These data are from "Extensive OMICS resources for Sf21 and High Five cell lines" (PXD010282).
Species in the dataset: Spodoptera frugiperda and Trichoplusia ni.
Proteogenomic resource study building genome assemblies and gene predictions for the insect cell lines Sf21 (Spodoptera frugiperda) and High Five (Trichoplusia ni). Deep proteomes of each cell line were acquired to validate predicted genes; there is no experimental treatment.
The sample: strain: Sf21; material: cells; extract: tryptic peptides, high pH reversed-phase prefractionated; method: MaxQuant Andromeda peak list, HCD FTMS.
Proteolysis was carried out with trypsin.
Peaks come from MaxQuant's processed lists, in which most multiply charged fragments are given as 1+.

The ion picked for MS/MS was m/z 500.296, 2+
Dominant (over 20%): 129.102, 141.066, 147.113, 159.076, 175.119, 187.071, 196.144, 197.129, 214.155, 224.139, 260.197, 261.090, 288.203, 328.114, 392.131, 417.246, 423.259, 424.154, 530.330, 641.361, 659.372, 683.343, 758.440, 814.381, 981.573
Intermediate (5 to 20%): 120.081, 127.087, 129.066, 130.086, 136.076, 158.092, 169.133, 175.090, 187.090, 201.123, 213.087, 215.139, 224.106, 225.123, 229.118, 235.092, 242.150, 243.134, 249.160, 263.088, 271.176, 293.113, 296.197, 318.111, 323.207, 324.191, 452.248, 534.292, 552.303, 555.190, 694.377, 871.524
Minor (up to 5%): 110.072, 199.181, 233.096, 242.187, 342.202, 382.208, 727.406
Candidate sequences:
#1 QLVELELR (prob. 50%)
#2 QLVELEIR (prob. 50%)
Measured neutral mass: 998.577 Da
Peak annotations, taking the likeliest candidate: 158.09 y(1)-NH3 | 175.12 y(1) | 214.16 a(2) | 224.14 b(2)-H2O | 225.12 b(2)-NH3 | 242.15 b(2) | 271.18 y(2)-NH3 | 288.20 y(2) | 323.21 b(3)-H2O | 324.19 b(3)-NH3 | 342.20 int. LVE | 417.25 y(3) | 452.25 b(4)-H2O | 530.33 y(4) | 641.36 y(5)-H2O | 659.37 y(5) | 694.38 b(6)-H2O | 758.44 y(6) | 871.52 y(7)